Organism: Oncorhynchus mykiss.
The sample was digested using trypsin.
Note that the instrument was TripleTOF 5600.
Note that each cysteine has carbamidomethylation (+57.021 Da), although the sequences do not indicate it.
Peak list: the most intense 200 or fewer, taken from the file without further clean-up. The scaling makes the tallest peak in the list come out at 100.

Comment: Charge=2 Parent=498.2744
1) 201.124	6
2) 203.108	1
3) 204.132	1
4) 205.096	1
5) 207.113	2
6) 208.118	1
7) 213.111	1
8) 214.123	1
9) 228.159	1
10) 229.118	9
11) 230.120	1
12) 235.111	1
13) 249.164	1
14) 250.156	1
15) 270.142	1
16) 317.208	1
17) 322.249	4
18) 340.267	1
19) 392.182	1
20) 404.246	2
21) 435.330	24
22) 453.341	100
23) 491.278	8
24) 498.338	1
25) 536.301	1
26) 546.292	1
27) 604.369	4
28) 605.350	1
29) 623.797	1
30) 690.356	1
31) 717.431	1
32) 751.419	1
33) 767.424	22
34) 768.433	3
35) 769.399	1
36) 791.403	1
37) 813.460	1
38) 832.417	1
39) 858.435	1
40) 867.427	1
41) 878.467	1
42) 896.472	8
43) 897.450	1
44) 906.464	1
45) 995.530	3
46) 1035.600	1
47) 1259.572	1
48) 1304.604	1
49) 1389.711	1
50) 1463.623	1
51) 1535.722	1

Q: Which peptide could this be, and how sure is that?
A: VEYLSSLGK - 98%

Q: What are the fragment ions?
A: {"204.132": "y2", "404.246": "y4", "491.278": "y5", "604.369": "y6", "767.424": "y7", "896.472": "y8", "229.118": "b2", "392.182": "b3", "878.467": "y8-H2O", "201.124": "a2", "995.530": "p", "230.120": "b2 M+1", "768.433": "y7 M+1"}

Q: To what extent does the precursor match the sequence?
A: Theoretical m/z = 498.2740, thus error = +0.7 ppm.